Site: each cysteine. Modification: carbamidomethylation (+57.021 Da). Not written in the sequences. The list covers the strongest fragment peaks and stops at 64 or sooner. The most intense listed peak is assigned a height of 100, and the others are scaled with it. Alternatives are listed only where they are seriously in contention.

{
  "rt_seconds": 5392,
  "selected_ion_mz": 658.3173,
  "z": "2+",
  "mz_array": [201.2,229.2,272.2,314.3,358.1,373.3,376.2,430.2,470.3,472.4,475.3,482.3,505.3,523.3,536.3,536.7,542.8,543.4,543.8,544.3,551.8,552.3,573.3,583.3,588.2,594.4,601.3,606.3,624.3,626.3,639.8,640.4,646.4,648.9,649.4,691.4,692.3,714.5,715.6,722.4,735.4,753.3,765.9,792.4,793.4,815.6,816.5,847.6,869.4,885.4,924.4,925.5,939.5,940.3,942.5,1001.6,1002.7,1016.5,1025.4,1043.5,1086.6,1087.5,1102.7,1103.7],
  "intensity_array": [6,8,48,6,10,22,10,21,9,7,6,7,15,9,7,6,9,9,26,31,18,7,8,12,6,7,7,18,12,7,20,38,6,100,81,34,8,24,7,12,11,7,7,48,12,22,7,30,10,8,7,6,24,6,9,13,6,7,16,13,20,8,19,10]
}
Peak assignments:
- 272.2: y2
- 373.3: y3
- 430.2: y4
- 544.3: y5
- 691.4: y6
- 792.4: y7
- 939.5: y8
- 470.3: y8^2
- 1086.6: y9
- 543.8: y9^2
- 229.2: b2
- 376.2: b3
- 523.3: b4
- 624.3: b5
- 885.4: b7
- 942.5: b8
- 1043.5: b9
- 358.1: b3-H2O
- 505.3: b4-H2O
- 606.3: b5-H2O
- 753.3: b6-H2O
- 924.4: b8-H2O
- 1025.4: b9-H2O
- 201.2: a2
- 648.9: precursor-H2O^2
- 692.3: y6 13C
- 793.4: y7 13C
- 940.3: y8 13C
- 1087.5: y9 13C
Putative peptide: EVFFTFNGTPR at M+1, highly likely
PTMs: none | Calculated mass: 1313.6404 Da | Protein match: Pyruvate carboxylase (AB1Y20_000691, A0AB34K658) | Order not fixed by the main ion series: E1-V2, P10-R11

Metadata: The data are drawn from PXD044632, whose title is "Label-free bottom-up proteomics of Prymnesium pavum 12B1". Sample source (organism): Prymnesium parvum. Cleaved with trypsin. Instrument and fragmentation method: Orbitrap Fusion, CID. Fragments were measured at unit resolution, so match them within 0.5 m/z.